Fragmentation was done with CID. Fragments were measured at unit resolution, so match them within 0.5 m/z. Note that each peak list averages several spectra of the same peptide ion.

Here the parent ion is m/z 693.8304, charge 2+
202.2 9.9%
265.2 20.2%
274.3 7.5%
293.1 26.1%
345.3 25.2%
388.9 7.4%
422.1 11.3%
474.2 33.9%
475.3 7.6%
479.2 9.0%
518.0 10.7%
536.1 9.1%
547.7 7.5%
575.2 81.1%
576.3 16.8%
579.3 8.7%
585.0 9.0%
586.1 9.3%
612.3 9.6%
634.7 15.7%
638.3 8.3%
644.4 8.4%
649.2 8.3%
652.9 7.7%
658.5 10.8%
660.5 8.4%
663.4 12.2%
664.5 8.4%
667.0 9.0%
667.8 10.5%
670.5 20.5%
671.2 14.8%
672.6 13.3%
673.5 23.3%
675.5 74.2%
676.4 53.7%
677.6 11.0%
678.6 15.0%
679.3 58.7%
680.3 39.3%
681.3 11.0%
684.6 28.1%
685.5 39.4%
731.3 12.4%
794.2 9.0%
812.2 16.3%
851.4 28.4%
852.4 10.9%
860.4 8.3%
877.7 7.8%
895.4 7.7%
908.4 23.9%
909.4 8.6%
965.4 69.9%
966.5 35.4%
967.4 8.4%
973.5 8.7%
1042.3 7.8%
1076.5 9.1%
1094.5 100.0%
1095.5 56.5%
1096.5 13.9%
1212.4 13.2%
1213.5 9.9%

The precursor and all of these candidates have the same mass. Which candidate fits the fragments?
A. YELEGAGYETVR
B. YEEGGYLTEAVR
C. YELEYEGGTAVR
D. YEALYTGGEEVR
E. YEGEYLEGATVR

YEEGGYLTEAVR, choice B.

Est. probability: 0.99
Ion assignments: {"274.3": "y(2)", "345.3": "y(3)", "474.2": "y(4)", "575.2": "y(5)", "851.4": "y(7)", "908.4": "y(8)", "965.4": "y(9)", "1094.5": "y(10)", "547.7": "y(10)^2", "612.3": "y(11)^2", "293.1": "b(2)", "422.1": "b(3)", "479.2": "b(4)", "536.1": "b(5)", "812.2": "b(7)", "1042.3": "b(9)", "1212.4": "b(11)", "1076.5": "y(10)-H2O", "794.2": "b(7)-H2O", "895.4": "b(8)-H2O", "265.2": "a(2)", "475.3": "y(4) iso1", "576.3": "y(5) iso1", "852.4": "y(7) iso1", "909.4": "y(8) iso1", "966.5": "y(9) iso1", "1095.5": "y(10) iso1", "1213.5": "b(11) iso1"}